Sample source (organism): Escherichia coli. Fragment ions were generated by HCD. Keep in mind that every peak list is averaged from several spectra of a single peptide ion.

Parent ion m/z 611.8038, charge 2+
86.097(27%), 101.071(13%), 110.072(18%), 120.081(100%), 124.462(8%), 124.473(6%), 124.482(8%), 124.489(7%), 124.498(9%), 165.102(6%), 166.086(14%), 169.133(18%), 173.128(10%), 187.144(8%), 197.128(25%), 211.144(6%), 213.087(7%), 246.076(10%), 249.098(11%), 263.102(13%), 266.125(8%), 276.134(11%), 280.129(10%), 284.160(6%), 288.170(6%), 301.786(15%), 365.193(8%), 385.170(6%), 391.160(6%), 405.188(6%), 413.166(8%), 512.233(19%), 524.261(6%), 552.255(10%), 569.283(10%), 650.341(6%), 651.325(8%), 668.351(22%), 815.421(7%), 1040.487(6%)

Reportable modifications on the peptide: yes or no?
Nope.

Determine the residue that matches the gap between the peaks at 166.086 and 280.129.
Measured gap 114.043 versus residue mass 114.043: a match to asparagine (N).

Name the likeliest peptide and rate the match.
QHVGFVFQNF (99%)

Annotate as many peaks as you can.
* 120.081 = imm(F)
* 668.351 = b6+
* 110.072 = imm(H)
* 166.086 = y1+
* 101.071 = a1+
* 263.102 = y2-NH3+
* 249.098 = b2-NH3+
* 276.134 = int FQ
* 552.255 = b5-NH3+
* 569.283 = b5+
* 280.129 = y2+
* 365.193 = b3+
* 651.325 = b6-NH3+
* 266.125 = b2+
* 815.421 = b7+
* 1040.487 = b9-NH3+
* 405.188 = b4-NH3+
* 650.341 = b6-H2O+
* 391.160 = y3-NH3+

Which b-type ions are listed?
b2, b3, b5, b6 and b7.

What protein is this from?
L-cystine transport system ATP-binding protein TcyN (tcyN, P37774), residues 85 to 94.